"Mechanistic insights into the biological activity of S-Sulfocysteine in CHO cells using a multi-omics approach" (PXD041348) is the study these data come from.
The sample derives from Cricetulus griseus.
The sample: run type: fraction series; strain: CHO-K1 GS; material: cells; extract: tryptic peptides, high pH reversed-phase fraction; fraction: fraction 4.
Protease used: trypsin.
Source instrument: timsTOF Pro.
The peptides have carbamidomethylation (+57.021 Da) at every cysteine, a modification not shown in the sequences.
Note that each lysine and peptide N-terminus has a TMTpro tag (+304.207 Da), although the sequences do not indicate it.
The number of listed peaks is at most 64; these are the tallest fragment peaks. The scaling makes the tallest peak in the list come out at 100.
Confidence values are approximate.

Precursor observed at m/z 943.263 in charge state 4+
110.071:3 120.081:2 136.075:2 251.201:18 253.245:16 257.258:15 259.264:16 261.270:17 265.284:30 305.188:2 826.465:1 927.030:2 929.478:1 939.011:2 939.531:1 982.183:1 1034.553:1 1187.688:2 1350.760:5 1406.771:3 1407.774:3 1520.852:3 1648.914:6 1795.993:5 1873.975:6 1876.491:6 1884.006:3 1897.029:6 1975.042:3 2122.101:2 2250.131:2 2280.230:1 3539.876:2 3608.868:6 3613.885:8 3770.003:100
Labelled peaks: 826.465 [y5], 1034.553 [y7], 1873.975 [y14], 1975.042 [y15], 2122.101 [y16], 2250.131 [y17], 1187.688 [b5], 1350.760 [b6], 1407.774 [b7], 1520.852 [b8], 1648.914 [b9], 1795.993 [b10], 1897.029 [b11], 982.183 [b20³⁺], 939.011 [precursor-NH3⁴⁺], 3770.003 [precursor], 110.071 [imm H], 120.081 [imm F], 136.075 [imm Y]
Top hit: KYESAYGIQFTPCQLLLDHANSSSK (prob. 90%)
Protein's organism: Cricetulus griseus; Order not shown by the fragments: K1-A5, P12-D18, H19-A20, N21-K25